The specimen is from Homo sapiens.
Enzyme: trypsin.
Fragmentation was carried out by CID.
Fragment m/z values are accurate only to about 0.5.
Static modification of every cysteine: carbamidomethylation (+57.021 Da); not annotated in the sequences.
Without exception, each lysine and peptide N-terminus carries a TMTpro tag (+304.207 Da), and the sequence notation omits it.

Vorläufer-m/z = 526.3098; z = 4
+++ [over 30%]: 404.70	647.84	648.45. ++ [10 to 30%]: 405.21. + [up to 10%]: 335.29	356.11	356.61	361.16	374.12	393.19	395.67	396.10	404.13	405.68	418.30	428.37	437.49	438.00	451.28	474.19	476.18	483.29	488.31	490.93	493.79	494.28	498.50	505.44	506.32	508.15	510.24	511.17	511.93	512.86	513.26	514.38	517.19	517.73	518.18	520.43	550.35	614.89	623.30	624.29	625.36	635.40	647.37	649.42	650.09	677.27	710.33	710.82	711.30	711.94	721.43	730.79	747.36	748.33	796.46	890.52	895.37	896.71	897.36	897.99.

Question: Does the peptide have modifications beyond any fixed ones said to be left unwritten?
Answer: No modification to report.

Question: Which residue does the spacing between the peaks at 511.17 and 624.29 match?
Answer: Peak-to-peak difference 113.12; matches leucine or isoleucine (L/I), residue mass 113.08.

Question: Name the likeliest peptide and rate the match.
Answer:
#1 SILEKDPSIHQAR (confidence 99%)

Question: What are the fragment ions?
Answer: 374.12 is y3, 395.67 is y7-H2O 2+, 404.70 is y7 2+, 511.17 is y4, 624.29 is y5, 625.36 is y5 13C, 647.84 is b6 2+, 711.30 is y6, 796.46 is b9 2+

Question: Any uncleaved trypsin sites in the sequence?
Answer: 1 skipped, after K5.

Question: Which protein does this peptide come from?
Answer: Tetratricopeptide repeat protein 1 (TTC1, Q99614), residues 214 to 226.

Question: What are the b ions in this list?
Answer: b6 and b9.

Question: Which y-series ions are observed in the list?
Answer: y3, y4, y5, y6 and y7.